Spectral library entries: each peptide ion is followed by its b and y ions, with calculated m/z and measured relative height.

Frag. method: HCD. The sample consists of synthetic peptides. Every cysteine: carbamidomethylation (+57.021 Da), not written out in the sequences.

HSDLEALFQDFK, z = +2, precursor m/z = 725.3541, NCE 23
147.11 : 20 "y1"
225.10 : 85 "b2"
294.18 : 100 "y2"
340.13 : 30 "b3"
409.21 : 25 "y3"
453.21 : 25 "b4"
537.27 : 15 "y4"
582.25 : 40 "b5"
653.29 : 20 "b6"
684.34 : 40 "y5"
766.37 : 40 "b7"
797.42 : 20 "y6"
868.46 : 35 "y7"
913.44 : 20 "b8"
997.50 : 30 "y8"
1110.58 : 20 "y9"
1156.53 : 80 "b10"
1225.61 : 70 "y10"
1303.60 : 20 "b11"
1312.64 : 65 "y11"

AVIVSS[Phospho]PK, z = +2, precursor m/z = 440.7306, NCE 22
147.11 : 3 "y1"
171.11 : 38 "b2"
244.17 : 5 "y2"
284.20 : 12 "b3"
355.68 : 28 "y6^2"
405.21 : 3 "y7^2"
411.16 : 2 "y3"
498.20 : 20 "y4"
597.26 : 42 "y5"
710.35 : 100 "y6"
809.42 : 1 "y7"

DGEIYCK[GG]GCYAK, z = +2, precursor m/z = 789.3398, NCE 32
147.11 : 16 "y1"
173.06 : 24 "b2"
218.15 : 10 "y2"
302.10 : 100 "b3"
381.21 : 8 "y3"
415.18 : 12 "b4"
541.24 : 10 "y4"
582.25 : 14 "y8^2"
598.27 : 35 "y5"
840.40 : 24 "y6"
1000.43 : 52 "y7"
1163.50 : 94 "y8"
1276.58 : 18 "y9"

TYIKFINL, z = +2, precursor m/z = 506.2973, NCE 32
132.10 : 36 "y1"
246.14 : 33 "y2"
265.12 : 100 "b2"
359.23 : 6 "y3"
378.20 : 20 "b3"
506.30 : 31 "y4"
634.39 : 54 "y5"
653.37 : 42 "b5"
747.48 : 97 "y6"
766.45 : 21 "b6"
880.49 : 11 "b7"
910.54 : 9 "y7"

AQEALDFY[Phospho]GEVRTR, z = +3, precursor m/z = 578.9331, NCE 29
175.12 : 3 "y1"
200.10 : 49 "b2"
266.17 : 3 "y4^2"
276.17 : 4 "y2"
329.15 : 13 "b3"
359.20 : 7 "y6^2"
400.18 : 5 "b4"
432.27 : 4 "y3"
480.72 : 7 "y7^2"
531.34 : 5 "y4"
554.25 : 53 "y8^2"
611.77 : 67 "y9^2"
668.31 : 59 "y10^2"
703.83 : 81 "y11^2"
717.40 : 7 "y6"
768.35 : 100 "y12^2"
960.43 : 6 "y7"
1107.50 : 3 "y8"
1222.53 : 4 "y9"

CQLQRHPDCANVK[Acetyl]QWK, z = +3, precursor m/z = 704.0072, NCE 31
147.11 : 44 "y1"
289.10 : 20 "b2"
333.19 : 62 "y2"
518.24 : 57 "b8^2"
598.26 : 15 "b9^2"
631.36 : 35 "y4"
644.31 : 75 "y10^2"
686.34 : 47 "b5"
690.80 : 82 "b11^2"
740.33 : 52 "b12^2"
790.89 : 11 "y12^2"
823.40 : 100 "b6"
825.39 : 39 "b13^2"
854.92 : 34 "y13^2"
889.41 : 37 "b14^2"
911.46 : 84 "y14^2"
1075.54 : 18 "y8"
1287.61 : 22 "y10"

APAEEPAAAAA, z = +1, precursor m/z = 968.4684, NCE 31
161.09 : 7 "y2"
169.10 : 53 "b2"
232.13 : 3 "y3"
240.13 : 78 "b3"
303.17 : 8 "y4"
369.18 : 41 "b4"
471.26 : 100 "y6"
498.22 : 88 "b5"
595.27 : 27 "b6"
600.30 : 5 "y7"
666.31 : 39 "b7"
737.35 : 45 "b8"
808.38 : 31 "b9"
879.42 : 14 "b10"
897.43 : 5 "y10"

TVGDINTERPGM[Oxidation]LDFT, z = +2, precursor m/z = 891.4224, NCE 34
120.07 : 4 "y1"
201.12 : 100 "b2"
258.14 : 20 "b3"
267.13 : 19 "y2"
373.17 : 48 "b4"
382.16 : 1 "y3"
486.26 : 5 "b5"
600.30 : 1 "b6"
701.35 : 1 "b7"
796.35 : 8 "y7"
952.46 : 7 "y8"
986.49 : 14 "b9"
1081.50 : 6 "y9"
1140.56 : 1 "b11"
1182.55 : 9 "y10"
1287.60 : 2 "b12"
1296.59 : 15 "y11"
1409.67 : 5 "y12"
1515.71 : 2 "b14"
1524.70 : 2 "y13"
1581.72 : 11 "y14"

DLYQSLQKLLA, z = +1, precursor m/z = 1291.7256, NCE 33
229.12 : 20 "b2"
392.18 : 32 "b3"
444.32 : 31 "y4"
520.24 : 30 "b4"
572.38 : 15 "y5"
607.27 : 49 "b5"
685.46 : 6 "y6"
720.36 : 32 "b6"
772.49 : 8 "y7"
848.41 : 20 "b7"
976.51 : 8 "b8"
1089.59 : 100 "b9"
1202.68 : 35 "b10"

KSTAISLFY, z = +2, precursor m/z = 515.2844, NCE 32
182.08 : 100 "y1"
216.13 : 2 "b2"
294.67 : 1 "b6^2"
317.18 : 2 "b3"
329.15 : 51 "y2"
388.22 : 6 "b4"
442.23 : 4 "y3"
501.30 : 20 "b5"
588.34 : 29 "b6"
701.42 : 65 "b7"
848.49 : 21 "b8"